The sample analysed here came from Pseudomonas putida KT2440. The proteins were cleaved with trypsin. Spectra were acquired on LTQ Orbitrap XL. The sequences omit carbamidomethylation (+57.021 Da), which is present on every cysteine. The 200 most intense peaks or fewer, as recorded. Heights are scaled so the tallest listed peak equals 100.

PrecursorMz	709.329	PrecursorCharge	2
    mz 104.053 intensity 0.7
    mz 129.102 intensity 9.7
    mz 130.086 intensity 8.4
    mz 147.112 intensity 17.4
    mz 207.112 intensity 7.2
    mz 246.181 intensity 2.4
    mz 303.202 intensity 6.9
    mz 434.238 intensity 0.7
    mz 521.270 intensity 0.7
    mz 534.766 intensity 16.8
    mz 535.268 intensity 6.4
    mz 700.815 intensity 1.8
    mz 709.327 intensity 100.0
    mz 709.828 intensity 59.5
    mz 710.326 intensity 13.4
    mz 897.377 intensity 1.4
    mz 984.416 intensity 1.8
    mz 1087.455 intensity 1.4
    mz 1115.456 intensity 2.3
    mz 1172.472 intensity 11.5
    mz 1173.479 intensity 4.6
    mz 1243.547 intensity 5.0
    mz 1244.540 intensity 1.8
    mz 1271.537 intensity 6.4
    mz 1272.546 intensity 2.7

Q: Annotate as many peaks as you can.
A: 147.112: y1+ +K, 246.181: y2+ +V, 303.202: y3+ +G, 434.238: y4+ +M, 521.270: y5+ +S, 534.766: y10++, 897.377: b8+, 984.416: b9+ +S, 1115.456: b10+ +M, 1172.472: b11+ +G, 1271.537: b12+ +V, 129.102: y1-H2O+, 130.086: y1-NH3+, 207.112: a2+, 1087.455: a10+, 1243.547: a12+, 700.815: precursor-NH3++, 709.327: precursor++, 104.053: imm M, 535.268: y10++ M+1, 709.828: precursor++ M+1, 710.326: precursor++ M+2, 1173.479: b11+ M+1, 1244.540: a12+ M+1, 1272.546: b12+ M+1

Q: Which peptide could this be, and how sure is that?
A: SFDGRGNYSMGVK
Reliability: 0.99